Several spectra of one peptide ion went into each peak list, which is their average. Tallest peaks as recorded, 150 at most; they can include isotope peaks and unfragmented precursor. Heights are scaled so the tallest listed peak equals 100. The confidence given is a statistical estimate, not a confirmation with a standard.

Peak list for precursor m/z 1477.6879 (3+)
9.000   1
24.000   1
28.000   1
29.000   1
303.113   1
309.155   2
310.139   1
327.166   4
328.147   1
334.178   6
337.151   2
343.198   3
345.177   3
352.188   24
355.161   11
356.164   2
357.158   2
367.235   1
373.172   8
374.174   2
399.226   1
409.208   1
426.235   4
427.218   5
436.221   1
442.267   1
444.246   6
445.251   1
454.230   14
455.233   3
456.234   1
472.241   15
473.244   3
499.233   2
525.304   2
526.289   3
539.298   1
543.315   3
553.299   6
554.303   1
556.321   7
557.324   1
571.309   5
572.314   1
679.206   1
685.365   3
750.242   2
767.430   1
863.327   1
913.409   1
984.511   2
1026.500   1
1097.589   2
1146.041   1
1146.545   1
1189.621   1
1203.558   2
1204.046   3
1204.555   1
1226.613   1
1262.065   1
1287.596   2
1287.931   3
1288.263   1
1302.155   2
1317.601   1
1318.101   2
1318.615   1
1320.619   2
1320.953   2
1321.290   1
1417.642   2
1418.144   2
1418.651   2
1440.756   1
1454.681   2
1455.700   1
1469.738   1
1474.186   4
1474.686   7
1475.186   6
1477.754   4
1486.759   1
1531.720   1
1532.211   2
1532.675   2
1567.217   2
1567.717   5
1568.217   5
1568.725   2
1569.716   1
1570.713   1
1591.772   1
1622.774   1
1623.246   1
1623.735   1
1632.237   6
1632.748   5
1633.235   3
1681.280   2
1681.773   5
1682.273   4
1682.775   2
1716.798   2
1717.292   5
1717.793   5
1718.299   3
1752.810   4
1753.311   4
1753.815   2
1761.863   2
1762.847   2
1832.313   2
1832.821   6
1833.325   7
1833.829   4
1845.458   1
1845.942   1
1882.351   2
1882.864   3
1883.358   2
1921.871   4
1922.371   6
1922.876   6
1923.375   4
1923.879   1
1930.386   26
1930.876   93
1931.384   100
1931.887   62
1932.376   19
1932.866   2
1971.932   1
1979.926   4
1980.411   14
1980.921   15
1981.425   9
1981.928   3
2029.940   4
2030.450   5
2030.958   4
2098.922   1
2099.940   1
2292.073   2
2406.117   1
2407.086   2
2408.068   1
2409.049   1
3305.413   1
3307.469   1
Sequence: EGSVVVPVC[+57.0215]AAVEADIAELDDEERDEFMQ[+0.9840]ELGLEEPGLNR
Reliability: 0.90
Competing matches: none in contention
Calculated mass: 4430.0418 Da
Matched intensity: 76%
Backbone bonds with an ion: 17 of 39
Protein match: Ribosome-binding ATPase YchF (ychF, P0ABU2)
Residues the ladder does not order: E1-V4, C9-A10, A14-E18, L19-D20, E22-E30, L33-E34, P36-R40
Ion assignments: 1931.384: y(34)^2 iso1, 1930.876: y(34)^2, 1931.887: y(34)^2 iso2, 1932.376: y(34)^2 iso3, 472.241: b(5), 1980.921: y(35)^2 iso1, 454.230: b(5)-H2O, 1980.411: y(35)^2, 355.161: b(4)-H2O, 1981.425: y(35)^2 iso2, 373.172: b(4), 1833.325: y(32)^2 iso1, 556.321: y(5), 334.178: y(6)-H2O^2, 1922.371: y(34)-H2O^2 iso1, 1832.821: y(32)^2, 444.246: a(5), 553.299: b(6)-H2O, 1922.876: y(34)-H2O^2 iso2, 1632.237: y(28)^2, 1717.292: y(30)^2, 1567.717: y(27)^2, 2030.450: y(36)^2 iso1, 1632.748: y(28)^2 iso1, 1681.773: y(29)^2, 1717.793: y(30)^2 iso1, 571.309: b(6), 1568.217: y(27)^2 iso1, 2029.940: y(36)^2, 1833.829: y(32)^2 iso2, 2030.958: y(36)^2 iso2, 1923.375: y(34)-H2O^2 iso3, 1682.273: y(29)^2 iso1, 1921.871: y(34)-H2O^2, 1753.311: b(32)^2 iso1, 1752.810: b(32)^2, 1981.928: y(35)^2 iso3, 473.244: b(5) iso1, 543.315: a(6), 343.198: int GSVV, 455.233: b(5)-H2O iso1, 345.177: a(4), 1633.235: y(28)^2 iso2, 1718.299: y(30)^2 iso2, 685.365: y(6), 1882.864: y(33)^2 iso1, 1882.351: y(33)^2, 499.233: int PVC[+57.0215]AA, 1753.815: b(32)^2 iso2, 374.174: b(4) iso1, 2407.086: y(20), 1568.725: y(27)^2 iso2, 1682.775: y(29)^2 iso2, 356.164: b(4)-H2O iso1, 1097.589: y(10), 2292.073: y(19), 357.158: int PVC[+57.0215], 1318.101: y(22)^2, 984.511: y(9), 1883.358: y(33)^2 iso2, 554.303: b(6)-H2O iso1, 1971.932: y(35)-NH3^2, 445.251: a(5) iso1, 557.324: y(5) iso1, 572.314: b(6) iso1, 1318.615: y(22)^2 iso1, 1623.735: y(28)-H2O^2 iso1, 2408.068: y(20) iso1, 1623.246: y(28)-H2O^2, 456.234: int VPVC[+57.0215], 767.430: b(8), 2409.049: y(20) iso2, 303.113: int C[+57.0215]AA, 539.298: y(5)-NH3

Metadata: The sample was obtained from Escherichia coli. Precursors were fragmented using HCD.